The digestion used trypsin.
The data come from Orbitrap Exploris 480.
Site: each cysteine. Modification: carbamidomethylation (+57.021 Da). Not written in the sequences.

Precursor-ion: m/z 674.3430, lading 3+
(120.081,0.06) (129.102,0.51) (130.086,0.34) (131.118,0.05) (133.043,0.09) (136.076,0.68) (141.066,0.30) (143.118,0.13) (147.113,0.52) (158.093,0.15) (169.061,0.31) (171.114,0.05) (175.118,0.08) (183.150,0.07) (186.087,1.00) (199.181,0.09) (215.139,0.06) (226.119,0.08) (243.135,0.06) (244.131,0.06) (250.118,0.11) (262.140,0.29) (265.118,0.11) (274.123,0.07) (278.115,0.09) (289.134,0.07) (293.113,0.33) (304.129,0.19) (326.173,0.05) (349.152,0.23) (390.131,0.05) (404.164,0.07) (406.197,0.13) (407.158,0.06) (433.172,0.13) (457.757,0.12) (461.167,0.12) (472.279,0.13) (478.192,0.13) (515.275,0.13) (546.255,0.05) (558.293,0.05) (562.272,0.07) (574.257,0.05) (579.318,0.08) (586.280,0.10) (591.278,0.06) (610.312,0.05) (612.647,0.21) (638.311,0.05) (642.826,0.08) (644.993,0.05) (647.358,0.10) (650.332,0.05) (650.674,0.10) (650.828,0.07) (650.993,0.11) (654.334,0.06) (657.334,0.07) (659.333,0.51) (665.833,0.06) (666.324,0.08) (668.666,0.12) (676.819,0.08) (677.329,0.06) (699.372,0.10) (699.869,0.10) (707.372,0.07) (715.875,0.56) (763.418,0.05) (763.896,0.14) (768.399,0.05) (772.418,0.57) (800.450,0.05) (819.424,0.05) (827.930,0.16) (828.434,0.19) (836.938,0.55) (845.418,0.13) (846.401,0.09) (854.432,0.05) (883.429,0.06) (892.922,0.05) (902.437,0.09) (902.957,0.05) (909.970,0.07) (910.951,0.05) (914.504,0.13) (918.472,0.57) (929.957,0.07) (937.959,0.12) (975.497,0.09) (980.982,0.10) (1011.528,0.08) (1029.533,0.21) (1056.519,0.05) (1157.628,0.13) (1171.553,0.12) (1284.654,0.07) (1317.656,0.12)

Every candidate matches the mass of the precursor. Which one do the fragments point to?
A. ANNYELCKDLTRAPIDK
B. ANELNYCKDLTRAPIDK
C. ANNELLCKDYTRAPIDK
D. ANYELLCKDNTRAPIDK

Answer D: ANYELLCKDNTRAPIDK. Series b and y, matched ions: 8 for A, 8 for B, 8 for C and 21 for D.

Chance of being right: 0.99
Fragment assignments: 186.09 b2, 136.08 immonium Y, 772.42 y13^2+, 918.47 y15^2+, 715.88 y12^2+, 836.94 y14^2+, 147.11 y1, 659.33 y11^2+, 129.10 y1-18, 130.09 y1-17, 293.11 internal-YE, 169.06 b2-17, 262.14 y2, 349.15 b3, 1029.53 y9, 612.65 y15^3+, 828.43 y14-18^2+ iso1, 827.93 y14-18^2+, 158.09 a2, 472.28 y4, 406.20 internal-YEL, 478.19 b4, 914.50 y8, 1157.63 y10, 515.28 y9^2+, 668.67 parent-17^3+, 457.76 y8^2+, 937.96 b16^2+, 461.17 b4-17, 1317.66 y11, 250.12 internal-NY-28, 265.12 internal-YE-28, 278.12 internal-NY, 133.04 immonium C(cam), 975.50 y16^2+, 1011.53 y9-18, 579.32 y10^2+, 274.12 internal-LC, 289.13 internal-CK, 650.83 y11-18^2+ iso1, 243.14 internal-EL, 591.28 b5, 244.13 y2-18, 407.16 internal-NYE, 215.14 internal-EL-28, 763.42 y13-18^2+, 574.26 b5-17, 326.17 internal-PID, 558.29 y14^3+, 650.33 y11-18^2+